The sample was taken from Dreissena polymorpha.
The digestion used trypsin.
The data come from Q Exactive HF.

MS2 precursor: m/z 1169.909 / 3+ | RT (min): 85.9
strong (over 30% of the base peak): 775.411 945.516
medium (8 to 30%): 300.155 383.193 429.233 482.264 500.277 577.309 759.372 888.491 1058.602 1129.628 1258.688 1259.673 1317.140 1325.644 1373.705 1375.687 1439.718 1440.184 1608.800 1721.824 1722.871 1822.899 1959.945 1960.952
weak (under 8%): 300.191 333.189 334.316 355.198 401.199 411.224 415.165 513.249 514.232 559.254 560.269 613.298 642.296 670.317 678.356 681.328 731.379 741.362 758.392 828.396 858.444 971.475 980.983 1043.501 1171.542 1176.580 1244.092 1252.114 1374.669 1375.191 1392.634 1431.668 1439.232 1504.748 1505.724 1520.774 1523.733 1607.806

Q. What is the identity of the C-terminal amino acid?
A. Arginine, i.e. R.

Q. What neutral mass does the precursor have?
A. The neutral mass is 3506.705 Da, from (m/z − 1.00728) × 3.

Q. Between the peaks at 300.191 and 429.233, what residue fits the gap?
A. That is a gap of 129.042, so it matches glutamate (E) (residue mass 129.043).

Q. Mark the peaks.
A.
333.189,y3 +SAR
577.309,y5 +PF
678.356,y6 +T
775.411,y7 +P
888.491,y8 +L
945.516,y9 +G
1058.602,y10 +L
1129.628,y11 +A
1258.688,y12 +E
1373.705,y13 +D
1520.774,y14 +F
1607.806,y15 +S
1721.824,y16 +N
1822.899,y17 +T
1959.945,y18 +H
1252.114,y24^2
1325.644,y25^2 +F
1375.191,y26^2 +V
1439.232,y28^2 +GA
1504.748,y29^2 +M
300.191,b3 +TVV
429.233,b4 +E
500.277,b5 +A
759.372,b8 +MGA
858.444,b9 +V
758.392,y7-NH3
971.475,y18-H2O^2
1317.140,y25-NH3^2
411.224,b4-H2O
482.264,b5-H2O
613.298,b6-H2O
670.317,b7-H2O
741.362,b8-H2O
1505.724,b30-H2O^2
731.379,a8
300.155,int. VEA
1608.800,y15+i
1960.952,y18+i

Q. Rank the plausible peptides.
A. TVVEAMGAVFGGTQSLHTNSFDEALGLPTPFSAR (99%)